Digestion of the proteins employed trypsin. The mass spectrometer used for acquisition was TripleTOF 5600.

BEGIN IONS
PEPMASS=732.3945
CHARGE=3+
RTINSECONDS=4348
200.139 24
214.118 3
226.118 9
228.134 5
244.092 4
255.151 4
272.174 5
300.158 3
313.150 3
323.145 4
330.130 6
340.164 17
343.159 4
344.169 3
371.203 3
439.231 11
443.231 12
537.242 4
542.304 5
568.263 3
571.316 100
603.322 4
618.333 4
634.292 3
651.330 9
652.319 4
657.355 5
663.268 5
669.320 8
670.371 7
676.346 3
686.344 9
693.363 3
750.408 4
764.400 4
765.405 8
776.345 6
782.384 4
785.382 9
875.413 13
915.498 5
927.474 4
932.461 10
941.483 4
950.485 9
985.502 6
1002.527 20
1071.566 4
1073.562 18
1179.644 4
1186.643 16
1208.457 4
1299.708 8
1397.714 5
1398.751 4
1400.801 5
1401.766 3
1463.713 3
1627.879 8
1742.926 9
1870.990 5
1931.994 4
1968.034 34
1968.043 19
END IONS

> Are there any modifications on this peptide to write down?
Negative.

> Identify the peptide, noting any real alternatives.
NLPQNVETLLASTKDPLADR, almost certain, 99%

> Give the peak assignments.
571.316 y5
686.344 y6
915.498 y8
1002.527 y9
1073.562 y10
1186.643 y11
1299.708 y12
1400.801 y13
765.405 y14++
1742.926 y16
1870.990 y17
1968.043 y18
228.134 b2
669.320 y6-NH3
985.502 y9-NH3
927.474 y17-NH3++
200.139 a2
214.118 NV internal
226.118 PQ internal
300.158 LAD internal
340.164 PQN internal
343.159 NVE internal
439.231 PQNV internal

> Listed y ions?
y5, y6, y8, y9, y10, y11, y12, y13, y14, y16, y17 and y18.

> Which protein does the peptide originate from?
Major vault protein (A0A8C7UPA0), residues 426 to 445 (other genes whose proteins hold it: 9).

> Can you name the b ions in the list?
b2.

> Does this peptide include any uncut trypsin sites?
The count is 1, after K14.